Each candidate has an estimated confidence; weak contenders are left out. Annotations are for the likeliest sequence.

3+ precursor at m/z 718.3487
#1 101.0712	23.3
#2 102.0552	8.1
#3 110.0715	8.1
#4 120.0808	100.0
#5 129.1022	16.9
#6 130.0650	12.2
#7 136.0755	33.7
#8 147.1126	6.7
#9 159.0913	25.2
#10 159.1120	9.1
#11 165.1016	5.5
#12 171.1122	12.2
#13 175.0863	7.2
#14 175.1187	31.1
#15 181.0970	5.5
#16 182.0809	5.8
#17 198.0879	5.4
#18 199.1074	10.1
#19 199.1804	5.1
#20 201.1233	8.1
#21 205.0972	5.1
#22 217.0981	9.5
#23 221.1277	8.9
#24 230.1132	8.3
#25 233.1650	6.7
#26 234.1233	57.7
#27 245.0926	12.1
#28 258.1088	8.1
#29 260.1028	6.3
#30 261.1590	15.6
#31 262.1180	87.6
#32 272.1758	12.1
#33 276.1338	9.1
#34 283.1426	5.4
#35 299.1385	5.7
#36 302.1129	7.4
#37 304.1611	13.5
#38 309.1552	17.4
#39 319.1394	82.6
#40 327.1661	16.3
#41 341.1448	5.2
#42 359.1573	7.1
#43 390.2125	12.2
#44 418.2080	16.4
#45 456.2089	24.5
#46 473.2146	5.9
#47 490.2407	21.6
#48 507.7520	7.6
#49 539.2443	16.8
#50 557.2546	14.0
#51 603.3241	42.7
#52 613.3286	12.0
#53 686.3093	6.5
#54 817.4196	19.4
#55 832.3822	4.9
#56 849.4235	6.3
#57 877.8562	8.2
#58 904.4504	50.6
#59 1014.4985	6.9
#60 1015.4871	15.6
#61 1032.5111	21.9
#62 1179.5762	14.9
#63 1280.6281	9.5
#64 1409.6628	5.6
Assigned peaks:
  175.1187 y1
  304.1611 y2
  490.2407 y3
  603.3241 y4
  817.4196 y6
  904.4504 y7
  1032.5111 y8
  1179.5762 y9
  1280.6281 y10
  1409.6628 y11
  262.1180 b2
  319.1394 b3
  418.2080 b4
  473.2146 y3-17
  1014.4985 y8-18
  1015.4871 y8-17
  507.7520 y8-18^2+
  245.0926 b2-17
  302.1129 b3-17
  234.1233 a2
  390.2125 a4
  171.1122 int PT-28
  181.0970 int PT-18
  199.1074 int PT
  205.0972 int FG
  230.1132 int TQ
  258.1088 int QE
  276.1338 int FQ
  309.1552 int PTQ-18
  327.1661 int PTQ
  341.1448 int TQE-18
  359.1573 int TQE
  456.2089 int PTQE
  557.2546 int PTQET
  101.0712 immonium Q
  102.0552 immonium E
  120.0808 immonium F
  159.0913 immonium W
Call: NFGVPTQETFQSVDLWER
Chance of being right: 0.99
Not ruled out: nothing close
Calculated monoisotopic mass: 2152.0225 Da; Precursor mass error: +0.8 ppm; Intensity explained: 77%; Bonds covered: 13 of 17; Organism: Drosophila melanogaster; Residues the ladder does not order: N1-F2, P5-Q7, V13-D14

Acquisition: This one is from Drosophila melanogaster. Digestion of the proteins employed trypsin. Instrument = Q Exactive; fragmentation = HCD.